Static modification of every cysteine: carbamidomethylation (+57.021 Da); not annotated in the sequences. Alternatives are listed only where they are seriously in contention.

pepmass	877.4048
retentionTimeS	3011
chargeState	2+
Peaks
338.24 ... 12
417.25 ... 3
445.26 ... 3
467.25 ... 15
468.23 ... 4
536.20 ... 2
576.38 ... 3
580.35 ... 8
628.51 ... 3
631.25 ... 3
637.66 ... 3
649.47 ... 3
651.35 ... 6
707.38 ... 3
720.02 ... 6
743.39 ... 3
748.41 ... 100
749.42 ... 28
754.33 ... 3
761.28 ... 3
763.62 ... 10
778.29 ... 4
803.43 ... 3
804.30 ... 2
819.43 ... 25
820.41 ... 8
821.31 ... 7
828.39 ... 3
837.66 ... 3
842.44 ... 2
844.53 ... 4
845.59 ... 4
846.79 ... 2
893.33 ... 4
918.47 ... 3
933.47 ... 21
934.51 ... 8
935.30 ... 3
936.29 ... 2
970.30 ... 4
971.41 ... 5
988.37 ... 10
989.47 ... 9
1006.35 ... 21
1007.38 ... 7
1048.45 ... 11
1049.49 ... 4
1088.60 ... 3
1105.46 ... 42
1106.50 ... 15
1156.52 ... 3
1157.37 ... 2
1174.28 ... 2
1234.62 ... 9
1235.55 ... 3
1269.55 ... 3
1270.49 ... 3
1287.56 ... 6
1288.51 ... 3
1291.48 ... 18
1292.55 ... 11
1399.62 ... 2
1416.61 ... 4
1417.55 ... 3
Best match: IDSFGEGDNAPALEYR
Confidence in the match: 99%
Mods: none; Chemical formula: C76H112N20O28; Error: -0.3 ppm; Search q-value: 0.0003; Organism: Trypanosoma cruzi; Observed mass: 1752.795 Da
Fragment ions: 338.24 y2; 467.25 y3; 580.35 y4; 651.35 y5; 748.41 y6; 819.43 y7; 933.47 y8; 1048.45 y9; 1105.46 y10; 1234.62 y11; 1291.48 y12; 720.02 y13++; 763.62 y14++; 1006.35 b10; 1287.56 b13; 1416.61 b14; 445.26 b4-H2O; 631.25 b6-H2O; 803.43 b8-H2O; 988.37 b10-H2O; 1156.52 b12-H2O; 1269.55 b13-H2O; 1270.49 b13-NH3; 1399.62 b14-NH3; 468.23 y3 M+1; 749.42 y6 M+1; 820.41 y7 M+1; 934.51 y8 M+1; 1007.38 b10 M+1; 1049.49 y9 M+1; 1106.50 y10 M+1; 1157.37 b12-H2O M+1; 1235.55 y11 M+1; 1288.51 b13 M+1; 1292.55 y12 M+1; 1417.55 b14 M+1

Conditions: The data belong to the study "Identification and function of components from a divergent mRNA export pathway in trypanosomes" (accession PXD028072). The sample material stems from Trypanosoma cruzi Dm28c. Sample details: strain: Dm28c; treatment: pull-down bait TcSub2. For digestion, trypsin was used. Instrument = LTQ Orbitrap XL ETD. MS2 resolution: low (0.5 m/z tolerance).